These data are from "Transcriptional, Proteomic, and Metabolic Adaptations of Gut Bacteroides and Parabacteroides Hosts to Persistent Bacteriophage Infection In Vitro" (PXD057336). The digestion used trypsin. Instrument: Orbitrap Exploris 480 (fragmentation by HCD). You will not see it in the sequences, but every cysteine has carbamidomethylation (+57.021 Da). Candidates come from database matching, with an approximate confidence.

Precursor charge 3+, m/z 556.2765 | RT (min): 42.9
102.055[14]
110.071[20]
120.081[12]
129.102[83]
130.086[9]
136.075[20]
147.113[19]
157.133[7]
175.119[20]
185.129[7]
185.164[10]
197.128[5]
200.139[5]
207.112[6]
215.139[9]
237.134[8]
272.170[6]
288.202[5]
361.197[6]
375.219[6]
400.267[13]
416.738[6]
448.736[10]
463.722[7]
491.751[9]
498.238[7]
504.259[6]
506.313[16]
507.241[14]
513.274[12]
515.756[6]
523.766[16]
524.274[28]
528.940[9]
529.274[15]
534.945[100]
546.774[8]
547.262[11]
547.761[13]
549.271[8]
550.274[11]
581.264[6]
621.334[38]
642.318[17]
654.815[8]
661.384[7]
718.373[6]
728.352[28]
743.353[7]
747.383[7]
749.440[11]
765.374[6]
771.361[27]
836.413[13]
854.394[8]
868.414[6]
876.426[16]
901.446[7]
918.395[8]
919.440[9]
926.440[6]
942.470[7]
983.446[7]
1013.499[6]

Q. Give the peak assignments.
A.
- prec-CH4SO+++, 534.945
- y5, 621.334
- b6, 771.361
- y1, 175.119
- b5, 642.318
- y4, 506.313
- imm E, 102.055
- imm F, 120.081
- b4, 513.274
- y6, 749.440
- prec-H2O+++, 550.274
- y7++, 448.736
- b7, 918.395
- b7-CH4SO, 854.394
- y7-CH4SO++, 416.738
- b9++, 581.264
- y6++, 375.219
- y8-H2O++, 504.259
- y2, 288.202

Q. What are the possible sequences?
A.
- RINEEEM[+15.9949]KDAFLR: 99%

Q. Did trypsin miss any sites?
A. The chain stayed uncut after R1 and K8, which makes 2.

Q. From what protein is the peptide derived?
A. Uncharacterized protein (DWW10_15405, A0A412Y3U2, Bacteroides intestinalis), residues 86 to 98 (other genes whose proteins hold it: 3).

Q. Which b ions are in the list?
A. b4, b5, b6, b7 and b9.

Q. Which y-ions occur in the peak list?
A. y1, y2, y4, y5, y6 and y7.